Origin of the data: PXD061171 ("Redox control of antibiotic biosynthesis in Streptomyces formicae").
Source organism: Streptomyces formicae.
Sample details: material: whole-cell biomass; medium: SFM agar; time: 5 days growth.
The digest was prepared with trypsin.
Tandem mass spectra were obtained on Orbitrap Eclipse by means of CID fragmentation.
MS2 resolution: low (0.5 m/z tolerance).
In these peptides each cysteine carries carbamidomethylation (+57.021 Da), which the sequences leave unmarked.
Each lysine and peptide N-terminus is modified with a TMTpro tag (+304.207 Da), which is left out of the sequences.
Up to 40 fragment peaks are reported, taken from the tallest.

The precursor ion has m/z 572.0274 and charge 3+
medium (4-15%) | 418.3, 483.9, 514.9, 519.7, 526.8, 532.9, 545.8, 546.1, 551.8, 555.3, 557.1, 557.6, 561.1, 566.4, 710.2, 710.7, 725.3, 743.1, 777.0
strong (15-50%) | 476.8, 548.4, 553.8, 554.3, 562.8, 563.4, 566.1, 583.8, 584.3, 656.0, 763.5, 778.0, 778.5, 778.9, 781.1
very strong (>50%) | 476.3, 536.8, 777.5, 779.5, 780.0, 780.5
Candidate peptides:
* VKDTNPK, probability 95%
Elemental formula: C58[13C]21H135N13[15N]6O21 | Precursor mass error: -0.2 ppm | Bonds covered: 4 of 6 | Taxon: Streptomyces formicae | Observed mass: 1713.060 Da | Termini: one end was not made by the enzyme | Order not shown by the fragments: K2-D3, P6-K7
Fragment matches: 476.3 (b3^2), 526.8 (b4^2), 548.4 (y2), 566.4 (precursor-H2O^3), 583.8 (b5^2), 656.0 (y6^2), 763.5 (y4)